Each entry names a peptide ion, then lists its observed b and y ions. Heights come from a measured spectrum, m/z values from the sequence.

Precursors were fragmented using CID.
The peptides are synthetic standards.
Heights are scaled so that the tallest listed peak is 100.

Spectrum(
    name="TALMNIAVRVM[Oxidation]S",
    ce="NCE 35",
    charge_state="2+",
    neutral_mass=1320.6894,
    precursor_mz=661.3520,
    Mz=[253.085, 286.176, 352.154, 396.226, 417.217, 453.247, 485.779, 508.255, 518.768, 531.260, 535.313, 575.310, 607.323, 608.831, 644.344, 678.360, 715.381, 791.444, 814.449, 905.487, 970.550, 1036.528, 1069.619, 1149.612, 1216.654, 1220.649],
    y=[14, 6, 15, 1, 4, 1, 9, 100, 3, 5, 11, 15, 33, 64, 25, 71, 10, 13, 46, 26, 38, 11, 49, 3, 1, 1],
    ann=["y(2)", "b(3)", "y(3)", "y(7) 2+", "b(4)", "y(8) 2+", "b(9) 2+", "y(4)", "y(9) 2+", "b(5)", "b(10) 2+", "y(10) 2+", "y(5)", "b(11) 2+", "b(6)", "y(6)", "b(7)", "y(7)", "b(8)", "y(8)", "b(9)", "y(9)", "b(10)", "y(10)", "b(11)", "y(11)"]
)

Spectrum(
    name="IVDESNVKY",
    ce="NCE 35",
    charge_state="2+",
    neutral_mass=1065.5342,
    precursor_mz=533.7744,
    Mz=[182.081, 213.160, 262.147, 310.176, 328.187, 370.185, 409.245, 427.698, 443.237, 457.229, 477.232, 523.287, 544.261, 610.320, 658.304, 739.362, 757.373, 854.389, 885.468, 953.457],
    y=[7, 19, 1, 12, 4, 1, 2, 1, 3, 3, 1, 2, 1, 6, 2, 9, 21, 100, 15, 5],
    ann=["y(1)", "b(2)", "y(4) 2+", "y(2)", "b(3)", "y(6) 2+", "y(3)", "y(7) 2+", "b(8) 2+", "b(4)", "y(8) 2+", "y(4)", "b(5)", "y(5)", "b(6)", "y(6)", "b(7)", "y(7)", "b(8)", "y(8)"]
)

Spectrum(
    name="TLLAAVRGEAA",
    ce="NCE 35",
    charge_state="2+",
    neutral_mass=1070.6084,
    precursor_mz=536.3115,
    Mz=[161.092, 215.139, 252.132, 290.135, 328.223, 347.156, 372.704, 399.260, 429.246, 456.269, 470.297, 491.788, 503.257, 569.366, 602.326, 673.363, 725.467, 744.400, 782.488, 857.484, 911.531, 970.568, 982.568],
    y=[5, 19, 1, 1, 14, 10, 1, 15, 20, 17, 13, 100, 14, 9, 18, 23, 24, 27, 1, 34, 30, 1, 1],
    ann=["y(2)", "b(2)", "y(5) 2+", "y(3)", "b(3)", "y(4)", "y(8) 2+", "b(4)", "y(9) 2+", "b(9) 2+", "b(5)", "b(10) 2+", "y(5)", "b(6)", "y(6)", "y(7)", "b(7)", "y(8)", "b(8)", "y(9)", "b(9)", "y(10)", "b(10)"]
)

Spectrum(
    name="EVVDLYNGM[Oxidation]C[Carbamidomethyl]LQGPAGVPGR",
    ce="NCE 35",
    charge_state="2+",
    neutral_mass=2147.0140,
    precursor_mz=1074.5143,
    Mz=[328.187, 329.193, 428.262, 443.214, 476.272, 485.283, 556.287, 556.298, 556.320, 653.373, 710.394, 715.337, 719.361, 796.869, 833.404, 838.453, 853.411, 890.425, 910.925, 951.537, 960.459, 1009.993, 1037.461, 1111.568, 1197.491, 1258.603, 1310.576, 1315.625, 1429.667, 1438.634, 1495.656, 1592.708, 1592.731, 1663.745, 1705.815, 1720.767, 1819.835, 1820.842, 1916.888, 1973.910],
    y=[1, 57, 7, 2, 1, 17, 4, 4, 4, 31, 93, 1, 6, 4, 7, 30, 7, 2, 10, 9, 6, 1, 7, 16, 4, 6, 13, 23, 28, 42, 12, 14, 14, 12, 3, 7, 100, 94, 2, 2],
    ann=["b(3)", "y(3)", "y(4)", "b(4)", "y(10) 2+", "y(5)", "y(11) 2+", "b(5)", "y(6)", "y(7)", "y(8)", "y(14) 2+", "b(6)", "y(15) 2+", "b(7)", "y(9)", "y(16) 2+", "b(8)", "y(17) 2+", "y(10)", "y(18) 2+", "y(19) 2+", "b(9)", "y(11)", "b(10)", "y(12)", "b(11)", "y(13)", "y(14)", "b(12)", "b(13)", "b(14)", "y(15)", "b(15)", "y(16)", "b(16)", "b(17)", "y(17)", "b(18)", "b(19)"]
)

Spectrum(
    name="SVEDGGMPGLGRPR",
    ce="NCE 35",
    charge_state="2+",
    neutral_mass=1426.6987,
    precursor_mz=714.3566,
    Mz=[272.172, 316.150, 376.730, 428.273, 431.177, 442.250, 470.761, 485.294, 488.199, 499.272, 545.220, 556.785, 578.774, 598.378, 621.306, 627.301, 655.400, 670.841, 676.261, 752.453, 773.313, 830.335, 883.493, 940.515, 943.419, 997.536, 1000.440, 1112.563, 1156.542, 1241.606, 1253.594, 1340.674],
    y=[6, 1, 17, 1, 1, 2, 3, 4, 1, 100, 2, 13, 1, 2, 6, 1, 2, 4, 3, 13, 1, 1, 1, 1, 1, 1, 1, 1, 6, 1, 2, 1],
    ann=["y(2)", "b(3)", "y(7) 2+", "y(3)", "b(4)", "y(8) 2+", "y(9) 2+", "y(4)", "b(5)", "y(10) 2+", "b(6)", "y(11) 2+", "b(12) 2+", "y(5)", "y(12) 2+", "b(13) 2+", "y(6)", "y(13) 2+", "b(7)", "y(7)", "b(8)", "b(9)", "y(8)", "y(9)", "b(10)", "y(10)", "b(11)", "y(11)", "b(12)", "y(12)", "b(13)", "y(13)"]
)

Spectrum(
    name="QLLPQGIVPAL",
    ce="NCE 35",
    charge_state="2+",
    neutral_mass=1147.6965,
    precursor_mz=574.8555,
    Mz=[203.139, 242.150, 300.192, 355.234, 399.260, 512.344, 580.345, 637.367, 750.451, 794.477, 849.519, 946.572, 1017.609, 1020.645],
    y=[3, 2, 74, 12, 66, 1, 1, 1, 88, 17, 100, 1, 1, 1],
    ann=["y(2)", "b(2)", "y(3)", "b(3)", "y(4)", "y(5)", "b(5)", "b(6)", "b(7)", "y(8)", "b(8)", "b(9)", "b(10)", "y(10)"]
)

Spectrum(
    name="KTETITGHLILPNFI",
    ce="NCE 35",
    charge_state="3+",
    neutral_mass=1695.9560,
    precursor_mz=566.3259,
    Mz=[180.100, 230.150, 279.170, 287.166, 359.193, 366.200, 393.213, 434.730, 460.240, 483.792, 490.266, 491.272, 512.303, 547.814, 573.324, 603.350, 604.356, 619.369, 652.882, 669.893, 674.372, 709.904, 716.434, 731.393, 734.414, 783.438, 829.518, 868.452, 966.577, 981.536, 1023.599, 1094.620, 1124.646, 1207.704, 1338.778],
    y=[1, 1, 5, 1, 1, 1, 1, 1, 1, 1, 10, 5, 2, 20, 1, 2, 62, 1, 3, 1, 1, 89, 1, 1, 1, 100, 1, 1, 1, 1, 1, 1, 1, 1, 1],
    ann=["b(3) 2+", "b(2)", "y(2)", "b(5) 2+", "b(3)", "b(7) 2+", "y(3)", "b(8) 2+", "b(4)", "y(8) 2+", "y(4)", "b(9) 2+", "y(9) 2+", "b(10) 2+", "b(5)", "y(5)", "b(11) 2+", "y(11) 2+", "b(12) 2+", "y(12) 2+", "b(6)", "b(13) 2+", "y(6)", "b(7)", "y(13) 2+", "b(14) 2+", "y(7)", "b(8)", "y(8)", "b(9)", "y(9)", "b(10)", "y(10)", "b(11)", "y(12)"]
)

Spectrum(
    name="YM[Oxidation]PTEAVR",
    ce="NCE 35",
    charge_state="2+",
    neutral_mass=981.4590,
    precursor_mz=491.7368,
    Mz=[175.119, 274.187, 288.161, 311.106, 336.687, 345.224, 408.159, 410.205, 474.267, 509.206, 575.315, 638.249, 672.367, 709.286, 808.355, 819.403],
    y=[1, 1, 1, 35, 1, 1, 1, 2, 3, 1, 1, 1, 100, 1, 1, 1],
    ann=["y(1)", "y(2)", "y(5) 2+", "b(2)", "y(6) 2+", "y(3)", "b(3)", "y(7) 2+", "y(4)", "b(4)", "y(5)", "b(5)", "y(6)", "b(6)", "b(7)", "y(7)"]
)

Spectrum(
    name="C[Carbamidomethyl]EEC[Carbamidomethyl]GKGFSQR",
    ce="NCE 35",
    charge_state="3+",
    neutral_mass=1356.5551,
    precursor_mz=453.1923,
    Mz=[152.092, 175.119, 195.608, 269.143, 290.081, 297.653, 303.178, 361.701, 382.639, 390.210, 390.212, 411.149, 419.123, 470.227, 484.684, 528.200, 534.748, 537.278, 579.154, 592.229, 594.299, 599.269, 636.175, 722.394, 764.270, 779.416, 821.292, 968.360],
    y=[1, 3, 2, 2, 13, 1, 3, 4, 4, 45, 45, 20, 10, 46, 1, 4, 100, 13, 4, 4, 31, 26, 3, 1, 2, 1, 1, 1],
    ann=["y(2) 2+", "y(1)", "y(3) 2+", "y(4) 2+", "b(2)", "y(5) 2+", "y(2)", "y(6) 2+", "b(6) 2+", "y(3)", "y(7) 2+", "b(7) 2+", "b(3)", "y(8) 2+", "b(8) 2+", "b(9) 2+", "y(9) 2+", "y(4)", "b(4)", "b(10) 2+", "y(5)", "y(10) 2+", "b(5)", "y(6)", "b(6)", "y(7)", "b(7)", "b(8)"]
)

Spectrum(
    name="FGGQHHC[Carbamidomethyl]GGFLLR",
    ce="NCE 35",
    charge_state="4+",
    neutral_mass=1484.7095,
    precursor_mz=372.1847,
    Mz=[175.119, 205.097, 262.119, 275.447, 288.203, 294.454, 303.192, 320.501, 331.703, 362.484, 366.187, 390.177, 401.287, 408.873, 411.718, 412.666, 437.873, 441.177, 480.248, 527.236, 548.355, 599.764, 605.377, 612.806, 641.317, 656.306, 662.398, 664.295, 822.429, 824.326, 881.347, 938.369, 1085.437],
    y=[6, 1, 1, 7, 100, 6, 1, 1, 1, 4, 1, 1, 48, 1, 3, 2, 1, 7, 1, 1, 5, 8, 1, 1, 1, 1, 1, 1, 1, 1, 1, 1, 1],
    ann=["y(1)", "b(2)", "b(3)", "b(7) 3+", "y(2)", "b(8) 3+", "y(5) 2+", "y(8) 3+", "y(6) 2+", "b(10) 3+", "y(9) 3+", "b(4)", "y(3)", "y(10) 3+", "y(7) 2+", "b(7) 2+", "b(12) 3+", "b(8) 2+", "y(8) 2+", "b(5)", "y(4)", "b(11) 2+", "y(5)", "y(10) 2+", "y(11) 2+", "b(12) 2+", "y(6)", "b(6)", "y(7)", "b(7)", "b(8)", "b(9)", "b(10)"]
)

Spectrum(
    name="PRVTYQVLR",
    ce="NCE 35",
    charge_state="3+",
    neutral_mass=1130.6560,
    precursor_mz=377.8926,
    Mz=[144.605, 175.119, 177.118, 194.139, 227.642, 254.161, 258.169, 288.203, 309.174, 339.700, 353.230, 373.203, 387.271, 390.224, 422.737, 439.758, 454.277, 479.279, 515.330, 617.341, 678.393, 745.399, 844.468, 878.509],
    y=[1, 11, 1, 5, 8, 5, 9, 49, 26, 7, 6, 4, 100, 1, 17, 1, 35, 1, 45, 27, 2, 12, 1, 1],
    ann=["y(2) 2+", "y(1)", "b(3) 2+", "y(3) 2+", "b(4) 2+", "b(2)", "y(4) 2+", "y(2)", "b(5) 2+", "y(5) 2+", "b(3)", "b(6) 2+", "y(3)", "y(6) 2+", "b(7) 2+", "y(7) 2+", "b(4)", "b(8) 2+", "y(4)", "b(5)", "y(5)", "b(6)", "b(7)", "y(7)"]
)

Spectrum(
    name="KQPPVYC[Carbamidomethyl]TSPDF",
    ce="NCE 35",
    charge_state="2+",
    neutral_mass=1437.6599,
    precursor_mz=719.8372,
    Mz=[257.161, 281.113, 354.214, 357.203, 378.166, 437.218, 451.266, 465.198, 531.258, 550.335, 566.246, 579.784, 637.298, 713.398, 726.276, 873.429, 889.340, 974.476, 988.408, 1061.508, 1085.461, 1158.561, 1182.514, 1273.588, 1310.572],
    y=[8, 3, 2, 1, 61, 1, 1, 15, 3, 23, 4, 3, 27, 9, 2, 12, 25, 20, 1, 100, 6, 1, 84, 1, 1],
    ann=["b(2)", "y(2)", "b(3)", "b(6) 2+", "y(3)", "b(7) 2+", "b(4)", "y(4)", "b(9) 2+", "b(5)", "y(5)", "b(10) 2+", "b(11) 2+", "b(6)", "y(6)", "b(7)", "y(7)", "b(8)", "y(8)", "b(9)", "y(9)", "b(10)", "y(10)", "b(11)", "y(11)"]
)

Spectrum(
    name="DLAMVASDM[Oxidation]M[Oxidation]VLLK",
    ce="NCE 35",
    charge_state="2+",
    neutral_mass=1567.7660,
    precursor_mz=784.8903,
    Mz=[229.118, 260.197, 300.155, 373.281, 431.196, 441.227, 472.349, 520.262, 530.264, 569.796, 601.301, 619.385, 635.316, 670.835, 688.333, 766.420, 803.360, 881.447, 950.396, 968.479, 1039.516, 1097.431, 1138.585, 1196.500, 1269.625, 1309.584, 1340.662, 1422.668],
    y=[3, 7, 17, 14, 20, 1, 6, 1, 42, 3, 26, 5, 14, 11, 8, 33, 2, 21, 6, 68, 100, 19, 27, 19, 4, 25, 1, 34],
    ann=["b(2)", "y(2)", "b(3)", "y(3)", "b(4)", "y(7) 2+", "y(4)", "y(9) 2+", "b(5)", "y(10) 2+", "b(6)", "y(5)", "y(11) 2+", "y(12) 2+", "b(7)", "y(6)", "b(8)", "y(7)", "b(9)", "y(8)", "y(9)", "b(10)", "y(10)", "b(11)", "y(11)", "b(12)", "y(12)", "b(13)"]
)

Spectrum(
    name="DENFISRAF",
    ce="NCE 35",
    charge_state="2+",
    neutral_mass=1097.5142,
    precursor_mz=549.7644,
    Mz=[166.086, 237.123, 245.077, 297.174, 359.120, 370.708, 393.224, 427.730, 431.706, 467.225, 480.257, 492.251, 506.188, 593.341, 619.272, 706.304, 740.409, 854.452, 862.405, 933.442],
    y=[15, 23, 18, 1, 18, 1, 23, 11, 11, 36, 100, 1, 65, 100, 42, 11, 22, 29, 47, 58],
    ann=["y(1)", "y(2)", "b(2)", "y(5) 2+", "b(3)", "y(6) 2+", "y(3)", "y(7) 2+", "b(7) 2+", "b(8) 2+", "y(4)", "y(8) 2+", "b(4)", "y(5)", "b(5)", "b(6)", "y(6)", "y(7)", "b(7)", "b(8)"]
)